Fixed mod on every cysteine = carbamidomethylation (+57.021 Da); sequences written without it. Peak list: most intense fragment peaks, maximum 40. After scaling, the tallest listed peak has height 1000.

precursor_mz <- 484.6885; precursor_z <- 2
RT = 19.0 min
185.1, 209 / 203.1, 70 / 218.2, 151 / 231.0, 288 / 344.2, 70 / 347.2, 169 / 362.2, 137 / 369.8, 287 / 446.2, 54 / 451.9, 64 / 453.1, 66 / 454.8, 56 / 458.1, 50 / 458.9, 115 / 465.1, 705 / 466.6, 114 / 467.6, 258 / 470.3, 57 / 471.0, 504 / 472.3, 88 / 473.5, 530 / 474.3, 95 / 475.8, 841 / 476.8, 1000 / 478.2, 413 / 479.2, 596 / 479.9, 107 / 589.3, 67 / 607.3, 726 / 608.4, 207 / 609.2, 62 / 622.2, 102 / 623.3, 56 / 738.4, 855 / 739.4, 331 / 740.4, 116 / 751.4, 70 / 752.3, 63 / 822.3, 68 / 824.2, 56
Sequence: N(deam)DMEMEAK
Assignment confidence: 98%
Molecular formula: C37H61N9O17S2 | Calculated monoisotopic mass: 967.3627 Da | Mass error: -0.2 ppm | Matched intensity: 49% | Bond coverage: 6 of 7 | Residues the ladder does not order: N1-D2
Annotated peaks:
| m/z | ion |
|---|---|
| 738.4 | y6 |
| 475.8 | precursor-H2O(2+) |
| 607.3 | y5 |
| 478.2 | y4 |
| 739.4 | y6+i |
| 231.0 | b2 |
| 369.8 | y6(2+) |
| 608.4 | y5+i |
| 347.2 | y3 |
| 218.2 | y2 |
| 362.2 | b3 |
| 622.2 | b5 |
| 203.1 | a2 |
| 751.4 | b6 |
| 344.2 | b3-H2O |
| 822.3 | b7 |
| 589.3 | y5-H2O |

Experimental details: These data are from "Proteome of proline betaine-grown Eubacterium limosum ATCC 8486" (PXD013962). Biological source: Eubacterium limosum. The sample: strain: ATCC 8486; material: cells; medium: defined medium with 50 mM proline betaine; treatment: growth substrate proline betaine. Proteins were proteolysed with trypsin. The spectra were recorded on Orbitrap Fusion. Fragment masses are of low resolution, good to about 0.5 m/z.